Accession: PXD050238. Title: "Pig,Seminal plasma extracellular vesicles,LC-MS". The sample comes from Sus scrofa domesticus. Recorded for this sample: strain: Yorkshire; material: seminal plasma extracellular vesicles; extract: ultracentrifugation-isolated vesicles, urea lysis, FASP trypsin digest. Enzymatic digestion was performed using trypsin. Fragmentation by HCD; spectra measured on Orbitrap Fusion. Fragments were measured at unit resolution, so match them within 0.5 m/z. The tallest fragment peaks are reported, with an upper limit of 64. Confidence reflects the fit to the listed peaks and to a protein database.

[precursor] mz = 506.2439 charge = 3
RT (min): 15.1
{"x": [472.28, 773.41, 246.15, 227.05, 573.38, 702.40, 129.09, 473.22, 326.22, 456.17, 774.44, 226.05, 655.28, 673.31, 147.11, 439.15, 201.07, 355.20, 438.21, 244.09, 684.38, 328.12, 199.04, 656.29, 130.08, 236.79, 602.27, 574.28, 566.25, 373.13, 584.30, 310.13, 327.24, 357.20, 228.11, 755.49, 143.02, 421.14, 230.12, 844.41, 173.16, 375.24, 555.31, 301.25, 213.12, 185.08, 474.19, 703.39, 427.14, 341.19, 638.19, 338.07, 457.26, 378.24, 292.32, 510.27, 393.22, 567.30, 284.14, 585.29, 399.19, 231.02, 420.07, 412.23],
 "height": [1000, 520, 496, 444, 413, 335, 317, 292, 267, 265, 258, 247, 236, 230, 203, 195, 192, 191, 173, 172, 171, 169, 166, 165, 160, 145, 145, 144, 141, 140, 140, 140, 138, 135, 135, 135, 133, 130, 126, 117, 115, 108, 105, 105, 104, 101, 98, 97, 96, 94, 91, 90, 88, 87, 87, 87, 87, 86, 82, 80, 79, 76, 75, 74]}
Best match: ENETQAAAETPEVK
Assignment confidence: near certain
Lower-ranked matches: none found
Modifications: none
Chemical formula: C62H101N17O27
Precursor mass error: +3.0 ppm
Backbone bonds with an ion: 11 of 13
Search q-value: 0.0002
Taxon: Sus scrofa
Order taken from the database: E1-N2, T4-Q5
Identified fragments:
472.28	y4
773.41	y7
246.15	y2
227.05	b2-NH3
573.38	y5
702.40	y6
129.09	y1-H2O
473.22	y4 13C
456.17	b4-H2O
774.44	y7 13C
226.05	b2-H2O
655.28	b6-H2O
673.31	b6
147.11	y1
244.09	b2
684.38	y6-H2O
236.79	y4^2+
602.27	b5
574.28	y5 13C
373.13	b3
357.20	y3-H2O
844.41	y8
375.24	y3
555.31	y5-H2O
703.39	y6 13C
457.26	b4-H2O 13C
399.19	b8-H2O^2+